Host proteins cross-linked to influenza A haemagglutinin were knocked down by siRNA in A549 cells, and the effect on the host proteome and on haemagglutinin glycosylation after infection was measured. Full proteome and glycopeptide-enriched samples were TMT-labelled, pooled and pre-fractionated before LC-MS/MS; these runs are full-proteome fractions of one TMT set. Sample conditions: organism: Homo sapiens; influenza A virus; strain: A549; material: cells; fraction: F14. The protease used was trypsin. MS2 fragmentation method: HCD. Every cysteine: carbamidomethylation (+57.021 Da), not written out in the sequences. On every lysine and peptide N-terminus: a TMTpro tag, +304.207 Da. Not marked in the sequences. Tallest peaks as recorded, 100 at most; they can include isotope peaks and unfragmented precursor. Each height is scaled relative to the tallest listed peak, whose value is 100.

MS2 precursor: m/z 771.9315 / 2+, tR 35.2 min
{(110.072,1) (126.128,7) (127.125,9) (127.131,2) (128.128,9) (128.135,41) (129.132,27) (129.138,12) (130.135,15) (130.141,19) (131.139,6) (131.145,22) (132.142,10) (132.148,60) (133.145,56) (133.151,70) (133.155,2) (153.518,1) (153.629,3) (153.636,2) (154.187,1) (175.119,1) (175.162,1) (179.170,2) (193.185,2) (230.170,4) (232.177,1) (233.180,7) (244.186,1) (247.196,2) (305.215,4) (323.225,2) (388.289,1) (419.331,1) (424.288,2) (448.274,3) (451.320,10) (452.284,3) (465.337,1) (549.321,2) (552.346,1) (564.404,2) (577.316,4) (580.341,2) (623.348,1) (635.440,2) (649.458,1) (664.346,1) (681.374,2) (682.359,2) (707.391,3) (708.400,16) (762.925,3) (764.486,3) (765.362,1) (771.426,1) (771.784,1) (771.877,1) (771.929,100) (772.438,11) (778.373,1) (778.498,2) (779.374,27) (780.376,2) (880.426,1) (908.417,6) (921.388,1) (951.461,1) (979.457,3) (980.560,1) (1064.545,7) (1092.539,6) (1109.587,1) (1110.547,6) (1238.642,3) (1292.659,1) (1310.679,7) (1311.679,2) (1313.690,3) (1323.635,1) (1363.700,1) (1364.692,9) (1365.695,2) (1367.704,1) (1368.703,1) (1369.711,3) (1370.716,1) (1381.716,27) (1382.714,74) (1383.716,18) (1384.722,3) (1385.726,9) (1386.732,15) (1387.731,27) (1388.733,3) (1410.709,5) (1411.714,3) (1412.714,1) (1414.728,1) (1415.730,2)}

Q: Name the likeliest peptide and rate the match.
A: EETDEALK
P(correct): 0.99

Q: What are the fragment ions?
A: precursor^2+ (771.929); reporter (133.151); reporter (132.148); reporter (133.145); reporter (128.135); reporter (129.132); b_4 (779.374); reporter (131.145); reporter (130.141); reporter (130.135); reporter (129.138); precursor^2+ 13C (772.438); reporter (132.142); y_1 (451.320); reporter (128.128); reporter (127.125); reporter (126.128); a_7 (1064.545); b_5 (908.417); b_7 (1092.539); reporter (131.139); whole tag (305.215); y_4 (764.486); b_6 (979.457); precursor-H2O^2+ (762.925); b_4 13C (780.376); reporter (127.131); y_2 (564.404); reporter (133.155); y_3 (635.440); a_5 (880.426); a_6 (951.461); y_6 (980.560); b_3 (664.346)

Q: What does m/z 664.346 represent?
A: m/z: 664.346 | Ion: b_3 | Description: the first 3 residues (EET), charge 1+

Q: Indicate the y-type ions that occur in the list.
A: y1, y2, y3, y4 and y6.